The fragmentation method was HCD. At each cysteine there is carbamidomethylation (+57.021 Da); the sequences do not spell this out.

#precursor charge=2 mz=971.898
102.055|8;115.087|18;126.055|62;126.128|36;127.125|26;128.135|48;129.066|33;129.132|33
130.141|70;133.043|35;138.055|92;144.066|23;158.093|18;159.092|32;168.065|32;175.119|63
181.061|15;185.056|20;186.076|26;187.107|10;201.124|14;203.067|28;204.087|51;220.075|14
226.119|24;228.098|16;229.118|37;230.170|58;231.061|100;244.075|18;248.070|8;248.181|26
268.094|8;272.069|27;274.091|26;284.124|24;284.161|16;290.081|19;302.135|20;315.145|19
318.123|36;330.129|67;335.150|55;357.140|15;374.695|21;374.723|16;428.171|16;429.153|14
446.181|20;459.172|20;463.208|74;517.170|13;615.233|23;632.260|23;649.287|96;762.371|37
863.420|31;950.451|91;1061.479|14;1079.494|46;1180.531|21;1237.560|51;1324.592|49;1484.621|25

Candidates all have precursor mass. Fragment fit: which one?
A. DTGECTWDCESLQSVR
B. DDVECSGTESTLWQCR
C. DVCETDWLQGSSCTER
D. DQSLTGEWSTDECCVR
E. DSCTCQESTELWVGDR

B
How many b and y ions match? 1 for A, 15 for B, 1 for C, 1 for D and 2 for E.

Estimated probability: 99%
Peaks accounted for:
imm E	102.055
imm C(cam)	133.043
y(1)-NH3+	158.093
imm W	159.092
y(1)+	175.119
int(VE-CO)	201.124
a(2)+	203.067
int(CS-CO)	220.075
int(VE)	229.118
b(2)+	231.061
int(CS)	248.070
int(EC-H2O)	272.069
int(EC)	290.081
a(3)+	302.135
int(WQ)	315.145
y(2)-NH3+	318.123
b(3)+	330.129
y(2)+	335.150
y(3)-NH3+	446.181
b(4)+	459.172
y(3)+	463.208
y(4)-NH3+	632.260
y(4)+	649.287
y(5)+	762.371
y(6)+	863.420
y(7)+	950.451
y(8)-H2O+	1061.479
y(8)+	1079.494
y(9)+	1180.531
y(10)+	1237.560
y(11)+	1324.592
y(12)+	1484.621